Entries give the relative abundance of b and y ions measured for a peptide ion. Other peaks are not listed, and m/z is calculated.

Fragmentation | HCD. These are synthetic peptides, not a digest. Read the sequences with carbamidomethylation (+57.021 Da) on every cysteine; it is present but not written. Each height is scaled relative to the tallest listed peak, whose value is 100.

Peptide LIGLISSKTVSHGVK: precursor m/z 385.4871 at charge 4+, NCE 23
147.113	4	y1
227.175	11	b2
264.150	1	y5 2+
284.197	7	b3
303.203	3	y3
343.861	1	y10 3+
381.556	20	y11 3+
419.250	5	y12 3+
428.256	4	y8 2+
438.258	36	y13 3+
440.262	2	y4
471.772	12	y9 2+
475.952	11	y14 3+
515.288	76	y10 2+
527.294	8	y5
571.830	100	y11 2+
626.362	3	y6
628.372	9	y12 2+
656.883	34	y13 2+
727.410	9	y7
855.505	2	y8
942.537	2	y9
1029.569	2	y10

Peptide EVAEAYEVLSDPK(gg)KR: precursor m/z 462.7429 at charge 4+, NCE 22
175.119	2	y1
229.118	3	b2
253.149	3	y5 3+
300.155	3	b3
319.854	5	y7 3+
321.706	14	y4 2+
352.877	7	y8 3+
379.219	4	y5 2+
395.891	1	y9 3+
422.735	33	y6 2+
429.198	4	b4
450.245	6	y10 3+
473.925	2	y11 3+
479.277	99	y7 2+
500.235	22	b5
528.812	100	y8 2+
540.618	6	y13 3+
593.333	73	y9 2+
642.405	6	y4
663.298	12	b6
674.865	9	y10 2+
710.383	16	y11 2+
774.904	2	y12 2+
792.341	10	b7
844.464	3	y6
891.409	2	b8

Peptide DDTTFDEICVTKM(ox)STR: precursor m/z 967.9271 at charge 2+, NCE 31
175.119	8	y1
231.061	20	b2
332.109	26	b3
363.199	20	y3
433.157	14	b4
510.234	21	y4
580.225	7	b5
620.805	18	y10 2+
638.329	16	y5
678.318	17	y11 2+
695.252	9	b6
739.377	46	y6
751.853	25	y12 2+
802.376	21	y13 2+
824.294	21	b7
838.445	25	y7
852.900	29	y14 2+
910.414	7	y15 2+
937.379	5	b8
998.476	100	y8
1111.560	39	y9
1240.602	21	y10
1355.629	35	y11
1502.698	23	y12

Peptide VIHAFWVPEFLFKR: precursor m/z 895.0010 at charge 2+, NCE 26
175.119	8	y1
303.214	2	y2
350.219	45	b3
421.256	46	b4
450.282	2	y3
563.366	2	y4
568.324	34	b5
710.435	10	y5
720.395	4	y11 2+
754.404	27	b6
788.925	100	y12 2+
845.467	8	y13 2+
853.472	37	b7
936.530	78	y7
1035.599	36	y8
1221.678	48	y9
1339.720	2	b11
1368.746	43	y10
1439.783	27	y11

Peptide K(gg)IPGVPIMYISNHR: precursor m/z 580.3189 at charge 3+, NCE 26
175.119	1	y1
353.716	7	b6 2+
356.229	19	b2
395.204	3	y6 2+
410.258	2	b7 2+
426.221	2	y3
460.724	4	y7 2+
475.778	1	b8 2+
513.253	10	y4
557.310	2	b9 2+
565.792	24	y9 2+
609.372	12	b5
615.327	2	y10 2+
626.337	8	y5
643.837	2	y11 2+
692.364	100	y12 2+
706.425	1	b6
748.906	2	y13 2+
789.400	13	y6
819.509	7	b7
920.441	11	y7
950.549	4	b8
1033.525	2	y8
1113.613	2	b9
1130.578	9	y9

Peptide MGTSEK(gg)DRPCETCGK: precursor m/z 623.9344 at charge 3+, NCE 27
147.113	2	y1
189.069	10	b2
204.134	2	y2
290.117	7	b3
364.165	2	y3
465.213	2	y4
504.223	6	y8 2+
510.232	2	b8 2+
561.737	10	y9 2+
682.806	16	y10 2+
747.327	20	y11 2+
748.329	4	b6
790.843	47	y12 2+
841.367	37	y13 2+
851.339	7	y7
869.878	100	y14 2+
1007.440	2	y8

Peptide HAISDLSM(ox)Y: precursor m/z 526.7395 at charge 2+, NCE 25
182.081	100	y1
209.103	14	b2
319.169	5	b6 2+
322.187	8	b3
329.117	60	y2
362.685	7	b7 2+
409.219	4	b4
416.149	21	y3
436.203	9	b8 2+
524.246	39	b5
529.233	2	y4
637.330	81	b6
724.362	51	b7
871.398	46	b8